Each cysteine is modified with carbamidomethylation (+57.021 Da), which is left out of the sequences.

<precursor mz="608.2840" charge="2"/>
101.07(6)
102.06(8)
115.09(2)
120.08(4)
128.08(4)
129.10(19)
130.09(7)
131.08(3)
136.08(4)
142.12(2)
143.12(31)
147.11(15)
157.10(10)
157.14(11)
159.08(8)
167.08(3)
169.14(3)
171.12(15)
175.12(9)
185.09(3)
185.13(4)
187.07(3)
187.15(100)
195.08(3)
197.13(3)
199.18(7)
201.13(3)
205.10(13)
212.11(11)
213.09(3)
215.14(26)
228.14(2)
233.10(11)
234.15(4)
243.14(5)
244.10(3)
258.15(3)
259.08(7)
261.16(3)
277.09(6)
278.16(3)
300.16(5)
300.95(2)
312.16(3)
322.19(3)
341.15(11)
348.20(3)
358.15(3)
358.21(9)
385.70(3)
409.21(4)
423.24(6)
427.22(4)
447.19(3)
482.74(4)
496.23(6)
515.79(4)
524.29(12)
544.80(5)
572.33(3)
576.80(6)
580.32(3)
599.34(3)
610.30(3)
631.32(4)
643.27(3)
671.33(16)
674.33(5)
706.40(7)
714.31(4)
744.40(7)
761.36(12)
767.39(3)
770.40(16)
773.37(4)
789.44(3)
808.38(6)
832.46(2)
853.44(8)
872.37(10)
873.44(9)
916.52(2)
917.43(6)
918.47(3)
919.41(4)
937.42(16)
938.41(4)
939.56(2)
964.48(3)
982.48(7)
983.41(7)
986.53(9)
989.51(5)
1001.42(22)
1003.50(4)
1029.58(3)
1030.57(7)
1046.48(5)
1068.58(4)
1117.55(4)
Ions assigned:
187.15: a2
215.14: b2
1001.42: y9
129.10: y1-18
937.42: y9-64
147.11: y1
872.37: y8
102.06: imm E
130.09: y1-17
983.41: y9-18
496.23: y4
808.38: y8-64
938.41: b9
714.31: y6
278.16: y2
197.13: b2-18
643.27: y5
Sequence: TIEGTAM[+15.9949]SMMK
Assignment confidence: 98%
Could also be: none
Modifications: oxidation on M7; Chemical formula: C48H86N12O18S3; Precursor error: +15.6 ppm; Cleavages seen: 7 of 10; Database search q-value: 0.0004
Further peaks fit a co-eluting peptide: GLEM[+15.9949]VM[+15.9949]TTFR (2+, m/z 608.80): b2 171.12, y1 175.12, b3 300.16, y2 322.19, y3 423.24, b4 447.19, y4 524.29, y5 671.33, y6 770.40, y7 917.43, y8 1046.48

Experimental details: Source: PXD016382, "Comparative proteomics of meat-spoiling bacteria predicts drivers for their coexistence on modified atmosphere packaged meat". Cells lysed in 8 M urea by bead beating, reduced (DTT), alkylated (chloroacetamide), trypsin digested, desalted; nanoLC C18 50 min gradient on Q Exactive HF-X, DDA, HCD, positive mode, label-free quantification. Recorded for this sample: material: bacterial cells; medium: meat simulation medium; time: exponential growth phase. Protease used: trypsin. Instrument: Q Exactive HF-X, HCD.